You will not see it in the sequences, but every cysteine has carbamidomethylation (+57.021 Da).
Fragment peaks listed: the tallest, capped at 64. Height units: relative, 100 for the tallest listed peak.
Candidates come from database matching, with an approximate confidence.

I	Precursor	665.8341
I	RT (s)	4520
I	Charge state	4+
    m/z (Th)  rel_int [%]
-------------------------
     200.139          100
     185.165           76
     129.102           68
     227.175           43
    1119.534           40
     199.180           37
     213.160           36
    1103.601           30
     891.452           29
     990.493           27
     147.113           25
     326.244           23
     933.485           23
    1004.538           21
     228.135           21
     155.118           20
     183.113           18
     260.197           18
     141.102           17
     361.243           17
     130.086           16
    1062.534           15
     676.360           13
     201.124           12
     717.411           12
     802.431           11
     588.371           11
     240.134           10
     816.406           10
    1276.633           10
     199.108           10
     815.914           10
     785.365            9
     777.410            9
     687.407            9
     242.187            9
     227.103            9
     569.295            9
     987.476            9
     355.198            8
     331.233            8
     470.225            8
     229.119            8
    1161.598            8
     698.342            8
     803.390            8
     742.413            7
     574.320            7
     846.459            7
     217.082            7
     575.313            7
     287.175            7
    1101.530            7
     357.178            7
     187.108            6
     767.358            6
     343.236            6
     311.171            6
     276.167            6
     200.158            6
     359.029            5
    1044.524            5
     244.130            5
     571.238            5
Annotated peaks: 147.113 = y1; 260.197 = y2; 361.243 = y3; 588.371 = y5; 717.411 = y6; 846.459 = y7; 933.485 = y8; 1062.534 = y9; 1161.598 = y10; 1276.633 = y11; 815.914 = y14^2; 1044.524 = y18^2; 228.135 = b2; 357.178 = b3; 767.358 = b20^3; 129.102 = y1-H2O; 130.086 = y1-NH3; 242.187 = y2-H2O; 343.236 = y3-H2O; 200.139 = a2; 355.198 = int PEK; 470.225 = int PEKD; 569.295 = int PEKDV
Peptide: NIESEKDLTPEKDVESEENLTLK (99%)
Molecular formula: C112H186N28O46 | Calculated mass: 2659.3076 Da | Precursor error: -0.1 ppm | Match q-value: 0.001

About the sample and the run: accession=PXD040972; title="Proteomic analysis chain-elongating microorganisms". Sample conditions: organism: Clostridium kluyveri-dominated enrichment culture; material: cell pellet; medium: mineral medium. Digestion protease: trypsin. The mass spectrometer used was Q Exactive, with HCD as the fragmentation method.